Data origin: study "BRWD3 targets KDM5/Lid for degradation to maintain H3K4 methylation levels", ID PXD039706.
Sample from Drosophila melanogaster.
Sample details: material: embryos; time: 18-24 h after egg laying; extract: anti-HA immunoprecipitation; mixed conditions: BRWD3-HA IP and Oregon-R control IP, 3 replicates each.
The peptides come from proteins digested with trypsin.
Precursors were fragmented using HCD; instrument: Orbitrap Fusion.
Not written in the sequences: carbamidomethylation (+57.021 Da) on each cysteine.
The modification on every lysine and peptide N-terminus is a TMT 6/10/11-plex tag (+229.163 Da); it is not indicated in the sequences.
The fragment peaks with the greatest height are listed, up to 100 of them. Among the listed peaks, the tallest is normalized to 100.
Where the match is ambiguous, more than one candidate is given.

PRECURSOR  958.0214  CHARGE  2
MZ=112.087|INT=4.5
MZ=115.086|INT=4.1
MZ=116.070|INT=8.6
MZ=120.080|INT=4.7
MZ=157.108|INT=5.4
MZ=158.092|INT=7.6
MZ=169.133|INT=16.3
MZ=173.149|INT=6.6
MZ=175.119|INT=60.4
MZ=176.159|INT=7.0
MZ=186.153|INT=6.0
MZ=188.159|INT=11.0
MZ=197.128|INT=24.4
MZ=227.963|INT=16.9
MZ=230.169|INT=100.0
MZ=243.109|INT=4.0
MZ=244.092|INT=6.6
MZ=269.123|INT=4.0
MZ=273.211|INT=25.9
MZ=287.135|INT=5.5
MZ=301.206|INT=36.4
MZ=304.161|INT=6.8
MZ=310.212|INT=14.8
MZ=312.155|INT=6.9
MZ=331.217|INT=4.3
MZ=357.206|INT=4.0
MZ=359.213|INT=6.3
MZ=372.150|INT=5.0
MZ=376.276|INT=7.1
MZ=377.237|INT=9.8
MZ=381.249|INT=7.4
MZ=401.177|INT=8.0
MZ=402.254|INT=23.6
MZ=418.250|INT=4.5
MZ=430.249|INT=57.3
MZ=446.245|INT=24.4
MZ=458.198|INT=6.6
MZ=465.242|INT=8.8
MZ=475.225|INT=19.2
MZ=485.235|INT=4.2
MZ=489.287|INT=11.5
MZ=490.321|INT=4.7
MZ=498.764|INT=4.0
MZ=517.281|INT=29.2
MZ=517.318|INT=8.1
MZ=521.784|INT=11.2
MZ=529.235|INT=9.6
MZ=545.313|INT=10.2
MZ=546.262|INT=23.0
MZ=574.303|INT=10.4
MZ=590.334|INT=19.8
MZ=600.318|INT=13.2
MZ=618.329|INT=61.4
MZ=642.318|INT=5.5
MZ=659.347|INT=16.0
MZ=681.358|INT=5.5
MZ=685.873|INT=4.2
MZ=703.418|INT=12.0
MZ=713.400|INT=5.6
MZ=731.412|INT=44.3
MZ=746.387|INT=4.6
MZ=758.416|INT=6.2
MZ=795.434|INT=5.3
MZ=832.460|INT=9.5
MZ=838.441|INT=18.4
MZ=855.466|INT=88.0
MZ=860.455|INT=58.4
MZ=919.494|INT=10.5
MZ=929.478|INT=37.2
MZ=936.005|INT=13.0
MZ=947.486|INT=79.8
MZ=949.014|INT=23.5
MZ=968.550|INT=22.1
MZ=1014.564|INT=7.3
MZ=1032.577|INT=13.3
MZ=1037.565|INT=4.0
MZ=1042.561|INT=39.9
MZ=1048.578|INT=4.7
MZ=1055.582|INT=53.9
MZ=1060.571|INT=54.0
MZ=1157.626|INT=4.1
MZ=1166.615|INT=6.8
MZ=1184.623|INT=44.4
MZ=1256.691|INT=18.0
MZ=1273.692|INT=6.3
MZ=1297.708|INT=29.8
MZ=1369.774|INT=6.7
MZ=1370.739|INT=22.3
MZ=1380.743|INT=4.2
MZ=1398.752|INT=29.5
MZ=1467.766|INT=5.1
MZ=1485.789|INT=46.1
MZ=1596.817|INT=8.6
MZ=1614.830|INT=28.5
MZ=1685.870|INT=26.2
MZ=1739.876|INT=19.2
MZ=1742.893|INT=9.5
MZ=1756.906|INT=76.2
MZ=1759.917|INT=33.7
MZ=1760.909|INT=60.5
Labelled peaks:
112.087 imm(R-NH3)
157.108 y1-H2O
158.092 y1-NH3
169.133 internal-PV-CO
175.119 y1
197.128 internal-PV
230.169 whole tag
243.109 internal-AGN
244.092 internal-NE
273.211 a1
287.135 y2-NH3
301.206 b1
304.161 y2
310.212 internal-LPV
372.150 internal-AGNE
381.249 internal-PVIA
401.177 y3-NH3
402.254 a2
430.249 b2
458.198 y4-NH3
475.225 y4
489.287 a3
517.281 b3
529.235 y5-NH3
546.262 y5
590.334 a4
600.318 b4-H2O
618.329 b4
642.318 y6-NH3
659.347 y6
703.418 a5
713.400 b5-H2O
731.412 b5
758.416 y7
832.460 a6
838.441 y8-NH3
855.466 y8
860.455 b6
919.494 a7
929.478 b7-H2O
947.486 b7
949.014 p-H2O²⁺
968.550 y9
1032.577 a8
1037.565 y10-H2O
1042.561 b8-H2O
1055.582 y10
1060.571 b8
1157.626 b9
1166.615 y11-H2O
1184.623 y11
1256.691 b10
1297.708 y12
1369.774 b11
1380.743 y13-H2O
1398.752 y13
1467.766 y14-H2O
1485.789 y14
1596.817 y15-H2O
1614.830 y15
Candidates, best first:
1. AESTIESLPVIAGNER, confident, 99%
Molecular formula: C79[13C]4H140N21[15N]O29
Precursor error: +1.1 ppm
Cleavages seen: 14 of 15
From protein: Rac GTPase-activating protein 1 (tum, Q9N9Z9)
Neutral mass: 1914.028 Da
Order not shown by the fragments: G13-N14